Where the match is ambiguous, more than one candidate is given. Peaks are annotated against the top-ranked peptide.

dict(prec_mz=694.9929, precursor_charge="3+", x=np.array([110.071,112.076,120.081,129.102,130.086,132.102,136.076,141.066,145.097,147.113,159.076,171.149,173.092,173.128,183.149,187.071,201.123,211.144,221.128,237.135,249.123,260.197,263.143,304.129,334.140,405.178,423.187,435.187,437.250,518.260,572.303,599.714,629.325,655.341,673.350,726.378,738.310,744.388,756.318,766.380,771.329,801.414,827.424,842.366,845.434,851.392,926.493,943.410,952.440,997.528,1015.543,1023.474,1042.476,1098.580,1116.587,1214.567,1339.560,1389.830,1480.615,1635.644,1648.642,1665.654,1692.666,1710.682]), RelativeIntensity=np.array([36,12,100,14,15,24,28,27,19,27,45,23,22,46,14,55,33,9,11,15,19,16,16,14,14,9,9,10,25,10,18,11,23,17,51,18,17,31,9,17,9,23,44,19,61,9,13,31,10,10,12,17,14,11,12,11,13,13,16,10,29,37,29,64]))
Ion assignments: 147.113 y_1 | 260.197 y_2 | 771.329 y_6 | 842.366 y_7 | 943.410 y_8 | 1042.476 y_9 | 1214.567 y_11 | 187.071 b_2 | 334.140 b_3 | 435.187 b_4 | 756.318 b_7 | 129.102 y_1-H2O | 130.086 y_1-NH3 | 572.303 y_5-H3PO4 | 673.350 y_6-H3PO4 | 744.388 y_7-H3PO4 | 845.434 y_8-H3PO4 | 1015.543 y_10-H3PO4 | 1116.587 y_11-H3PO4 | 738.310 b_7-H2O | 851.392 b_8-H2O | 952.440 b_9-H2O | 1023.474 b_10-H2O | 159.076 a_2 | 145.097 int. TA-CO | 173.092 int. TA | 173.128 int. VT-CO | 201.123 int. VT | 221.128 int. FT-CO | 249.123 int. FT | 423.187 int. TGTY | 120.081 immonium F | 136.076 immonium Y
Call: GEFTGTYITAVTATS[Phospho]NEIK
ID confidence: 98%
Error: +0.5 ppm
Share of listed intensity explained: 56%
From protein: Avidin (AVD, P02701)
Species: Gallus gallus
Precursor neutral mass: 2081.957 Da

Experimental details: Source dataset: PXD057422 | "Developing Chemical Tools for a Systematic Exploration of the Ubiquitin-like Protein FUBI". Taxon: Homo sapiens. Sample details: strain: HEK293T; material: cell lysate pulldown; extract: neutravidin affinity pulldown. Peptides were produced with trypsin as the protease. Measurements were performed with Orbitrap Exploris 480 as the instrument. Note that fragments of known charge are reported as if singly charged.